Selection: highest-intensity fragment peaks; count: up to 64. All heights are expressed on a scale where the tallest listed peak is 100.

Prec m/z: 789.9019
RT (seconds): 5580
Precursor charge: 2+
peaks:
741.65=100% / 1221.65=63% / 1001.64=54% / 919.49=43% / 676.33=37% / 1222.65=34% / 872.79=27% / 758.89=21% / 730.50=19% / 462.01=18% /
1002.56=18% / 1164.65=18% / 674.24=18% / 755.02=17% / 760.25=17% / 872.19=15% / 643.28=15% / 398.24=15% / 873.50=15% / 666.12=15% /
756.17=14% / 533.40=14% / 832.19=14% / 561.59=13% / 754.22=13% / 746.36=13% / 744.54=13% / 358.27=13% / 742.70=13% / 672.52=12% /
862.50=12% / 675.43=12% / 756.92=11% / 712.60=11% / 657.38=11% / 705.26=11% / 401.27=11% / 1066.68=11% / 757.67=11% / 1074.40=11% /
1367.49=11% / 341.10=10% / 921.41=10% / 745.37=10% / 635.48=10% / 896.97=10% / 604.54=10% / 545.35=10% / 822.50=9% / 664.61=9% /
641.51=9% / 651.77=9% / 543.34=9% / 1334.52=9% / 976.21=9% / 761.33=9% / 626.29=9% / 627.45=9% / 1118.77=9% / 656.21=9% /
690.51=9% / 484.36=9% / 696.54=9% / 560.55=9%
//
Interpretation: K[Carbamyl]WGYEMPVDVLAK (80%); alternatively [Carbamyl]-KWGYEMPVDVLAK (5%)
Peaks accounted for (first sequence): 341.10: b2-NH3 | 358.27: b2 | 398.24: b3-NH3 | 545.35: y5 | 741.65: y7 | 742.70: y7 13C | 1001.64: y9 | 1002.56: y9 13C | 1164.65: y10 | 1221.65: y11 | 1222.65: y11 13C

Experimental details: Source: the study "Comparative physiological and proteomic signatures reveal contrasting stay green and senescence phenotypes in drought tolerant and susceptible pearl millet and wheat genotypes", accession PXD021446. Organisms in this study: Triticum aestivum and [Pennisetum] glaucum subsp. monodii. The sample: extract: total protein, SDS-PAGE pre-fractionated, in-gel tryptic digest. Protease: trypsin. Instrument: LTQ Orbitrap Elite (fragmentation by CID). Fragment tolerance: 0.5 m/z.